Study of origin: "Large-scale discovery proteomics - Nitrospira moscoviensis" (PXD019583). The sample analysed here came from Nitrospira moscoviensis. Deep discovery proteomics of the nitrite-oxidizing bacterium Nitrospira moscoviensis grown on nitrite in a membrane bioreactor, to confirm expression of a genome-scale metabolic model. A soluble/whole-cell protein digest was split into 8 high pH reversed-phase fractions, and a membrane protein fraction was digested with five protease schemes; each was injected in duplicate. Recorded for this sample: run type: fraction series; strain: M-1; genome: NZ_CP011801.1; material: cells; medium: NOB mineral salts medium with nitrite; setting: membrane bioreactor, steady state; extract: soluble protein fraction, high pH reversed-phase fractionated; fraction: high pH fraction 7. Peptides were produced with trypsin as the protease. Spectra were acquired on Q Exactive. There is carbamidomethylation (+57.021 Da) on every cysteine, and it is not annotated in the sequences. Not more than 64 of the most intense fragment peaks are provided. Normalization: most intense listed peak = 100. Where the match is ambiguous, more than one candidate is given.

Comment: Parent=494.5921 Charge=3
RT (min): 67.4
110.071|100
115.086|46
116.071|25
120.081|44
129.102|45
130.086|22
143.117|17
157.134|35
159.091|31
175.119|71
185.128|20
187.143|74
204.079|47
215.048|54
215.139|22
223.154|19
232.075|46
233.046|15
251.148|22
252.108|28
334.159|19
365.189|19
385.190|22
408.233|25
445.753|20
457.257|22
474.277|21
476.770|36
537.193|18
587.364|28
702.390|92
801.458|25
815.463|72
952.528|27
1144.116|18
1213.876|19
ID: ACALNHLDIWIR
Chance of being right: 0.99
Next best: none in contention
Modifications: only the fixed ones | Molecular formula: C66H104N20O17S | Error: -4.3 ppm | Matched intensity: 60% | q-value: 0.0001 | Measured neutral mass: 1480.754 Da | Residues the ladder does not order: A1-C2, A3-N5, W10-I11
Fragment ions: 110.071 (immonium H), 157.134 (AL-CO internal), 159.091 (immonium W), 175.119 (y1), 185.128 (AL internal), 204.079 (a2), 223.154 (HL-CO internal), 232.075 (b2), 251.148 (HL internal), 252.108 (NH internal), 334.159 (b6++), 365.189 (LNH internal), 457.257 (y3-NH3), 474.277 (y3), 476.770 (y7++), 587.364 (y4), 702.390 (y5), 815.463 (y6), 952.528 (y7)